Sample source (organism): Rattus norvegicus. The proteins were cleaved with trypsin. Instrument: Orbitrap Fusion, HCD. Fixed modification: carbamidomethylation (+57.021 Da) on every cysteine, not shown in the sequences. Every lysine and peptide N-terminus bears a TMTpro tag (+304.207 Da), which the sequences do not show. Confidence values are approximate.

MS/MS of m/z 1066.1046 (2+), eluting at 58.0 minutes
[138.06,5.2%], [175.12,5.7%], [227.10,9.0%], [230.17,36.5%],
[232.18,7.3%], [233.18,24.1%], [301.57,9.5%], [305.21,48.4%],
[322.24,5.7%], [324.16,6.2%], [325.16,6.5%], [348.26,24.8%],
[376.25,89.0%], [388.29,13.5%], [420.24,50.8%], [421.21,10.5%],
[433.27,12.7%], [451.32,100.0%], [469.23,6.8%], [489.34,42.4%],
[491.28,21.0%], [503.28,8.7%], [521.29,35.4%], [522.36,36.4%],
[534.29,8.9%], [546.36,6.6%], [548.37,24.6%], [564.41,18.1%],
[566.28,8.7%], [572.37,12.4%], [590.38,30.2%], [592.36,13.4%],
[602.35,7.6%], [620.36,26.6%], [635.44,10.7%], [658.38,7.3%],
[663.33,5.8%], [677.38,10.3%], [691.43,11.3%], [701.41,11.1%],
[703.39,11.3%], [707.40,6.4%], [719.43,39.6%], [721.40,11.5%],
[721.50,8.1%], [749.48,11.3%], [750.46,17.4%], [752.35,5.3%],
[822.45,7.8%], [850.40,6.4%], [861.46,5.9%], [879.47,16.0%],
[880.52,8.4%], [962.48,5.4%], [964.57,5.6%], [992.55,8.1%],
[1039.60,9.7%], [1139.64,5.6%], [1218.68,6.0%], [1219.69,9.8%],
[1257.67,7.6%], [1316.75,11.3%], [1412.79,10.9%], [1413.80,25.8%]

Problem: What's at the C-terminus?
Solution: Lysine, written K.

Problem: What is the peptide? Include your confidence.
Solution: DTVTTGLTGTMNLAK - confident

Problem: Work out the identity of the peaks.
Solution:
y1 451.32
b1 420.24
tag ion 305.21
y2 522.36
b2 521.29
b3 620.36
b6 879.47
a3 592.36
b4 721.40
y4 749.48
b4-H2O 703.39
y3 635.44
b2-H2O 503.28
y5 880.52
b7 992.55
b5 822.45
b3-H2O 602.35
b6-H2O 861.46
a7 964.57
y8 1139.64

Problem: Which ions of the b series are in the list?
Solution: b1, b2, b3, b4, b5, b6 and b7.

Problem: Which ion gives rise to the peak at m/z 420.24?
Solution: The ion observed at m/z 420.24 is b1. It represents the first residue (D), charge 1+.

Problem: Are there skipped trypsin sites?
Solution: None.